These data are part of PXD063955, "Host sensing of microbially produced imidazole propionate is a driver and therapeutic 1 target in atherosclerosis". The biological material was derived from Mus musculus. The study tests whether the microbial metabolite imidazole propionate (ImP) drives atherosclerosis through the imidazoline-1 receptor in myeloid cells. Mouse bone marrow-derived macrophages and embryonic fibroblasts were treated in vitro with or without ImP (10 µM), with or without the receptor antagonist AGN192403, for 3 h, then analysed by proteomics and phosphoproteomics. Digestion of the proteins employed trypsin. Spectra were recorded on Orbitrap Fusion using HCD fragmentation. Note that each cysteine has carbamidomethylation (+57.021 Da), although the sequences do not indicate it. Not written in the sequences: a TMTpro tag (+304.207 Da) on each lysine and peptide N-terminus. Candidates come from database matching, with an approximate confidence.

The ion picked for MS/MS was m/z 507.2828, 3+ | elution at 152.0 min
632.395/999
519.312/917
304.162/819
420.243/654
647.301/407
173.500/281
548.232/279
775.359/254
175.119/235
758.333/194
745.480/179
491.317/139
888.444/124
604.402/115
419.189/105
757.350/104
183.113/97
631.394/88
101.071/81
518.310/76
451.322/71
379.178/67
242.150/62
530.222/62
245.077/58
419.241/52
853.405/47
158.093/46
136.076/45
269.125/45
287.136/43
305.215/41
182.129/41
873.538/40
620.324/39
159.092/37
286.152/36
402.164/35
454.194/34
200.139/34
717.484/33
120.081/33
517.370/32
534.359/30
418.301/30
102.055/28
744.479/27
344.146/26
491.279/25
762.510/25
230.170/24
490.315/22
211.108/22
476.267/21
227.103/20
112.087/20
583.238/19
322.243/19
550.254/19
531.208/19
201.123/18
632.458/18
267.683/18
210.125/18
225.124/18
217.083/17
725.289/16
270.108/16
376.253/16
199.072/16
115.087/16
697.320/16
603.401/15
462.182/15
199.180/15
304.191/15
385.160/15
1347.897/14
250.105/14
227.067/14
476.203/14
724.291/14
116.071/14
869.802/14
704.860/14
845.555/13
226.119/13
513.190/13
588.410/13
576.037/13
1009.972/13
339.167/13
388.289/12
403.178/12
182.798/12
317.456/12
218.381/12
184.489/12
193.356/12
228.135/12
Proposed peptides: {"DVLLQVEDER": "confident, 99%"}
Modified residues: only the fixed ones; Chemical formula: C59[13C]7H111N15[15N]2O23; Calculated monoisotopic mass: 1518.8214 Da; Intensity explained: 77%; Bonds covered: 9 of 9; Protein: Myosin-9 (Myh9, Q8VDD5); Protein's organism: Mus musculus; Stretches of unproven order: none
Identified fragments:
101.07 → immonium Q
102.06 → immonium E
112.09 → immonium R-NH3
158.09 → y_1-NH3
175.12 → y_1
200.14 → internal QV-CO
217.08 → internal ED-CO
227.07 → internal ED-H2O
228.14 → internal QV
242.15 → internal LQ
245.08 → internal ED
286.15 → y_2-H2O
287.14 → y_2-NH3
304.16 → y_2
305.22 → whole tag
344.15 → internal VED
379.18 → y_6-H2O²⁺
402.16 → y_3-NH3
419.19 → y_3
420.24 → b_1
491.32 → a_2
519.31 → b_2
530.22 → y_4-H2O
531.21 → y_4-NH3
548.23 → y_4
604.40 → a_3
632.40 → b_3
647.30 → y_5
717.48 → a_4
745.48 → b_4
757.35 → y_6-H2O
758.33 → y_6-NH3
775.36 → y_6
873.54 → b_5
888.44 → y_7